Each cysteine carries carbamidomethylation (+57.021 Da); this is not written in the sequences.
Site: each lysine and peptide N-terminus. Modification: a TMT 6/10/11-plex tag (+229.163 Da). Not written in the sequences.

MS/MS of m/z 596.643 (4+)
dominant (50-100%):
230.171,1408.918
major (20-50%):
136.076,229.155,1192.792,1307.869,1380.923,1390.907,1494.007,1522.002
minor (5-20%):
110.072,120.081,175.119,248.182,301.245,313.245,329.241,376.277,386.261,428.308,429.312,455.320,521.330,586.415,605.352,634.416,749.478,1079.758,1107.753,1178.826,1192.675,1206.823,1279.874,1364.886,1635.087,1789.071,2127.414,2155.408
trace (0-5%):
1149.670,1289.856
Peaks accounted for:
ion	m/z
y_2	229.155
y_3	586.415
y_4	749.478
b_3	1107.753
b_4	1206.823
b_5	1307.869
b_6	1408.918
b_7	1522.002
b_8	1635.087
b_10	2155.408
b_5-H2O	1289.856
b_6-H2O	1390.907
a_3	1079.758
a_4	1178.826
a_5	1279.874
a_6	1380.923
a_7	1494.007
a_10	2127.414
int. KP	455.320
int. KY	521.330
int. LYK	634.416
imm Y	136.076
whole tag	230.171
Sequences that fit:
1. KKYVTTLLYKPI	0.99
Theoretical neutral mass: 2382.5426 Da | Bonds covered: 8 of 11

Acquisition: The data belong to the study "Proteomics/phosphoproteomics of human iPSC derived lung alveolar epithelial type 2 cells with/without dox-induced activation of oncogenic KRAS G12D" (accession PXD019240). The biological material was derived from Homo sapiens. Conditions of this sample: strain: iPSC line with NKX2-1 GFP and SFTPC tdTomato reporters; material: iPSC-derived alveolar epithelial type 2 cells; genotype: doxycycline-inducible KRAS G12D in AAVS1; extract: whole proteome; tmt mix: doxycycline vs vehicle. The peptides result from digestion with trypsin. Data were collected on Q Exactive HF-X. Charge deconvolution was applied to those fragments whose charge was readable.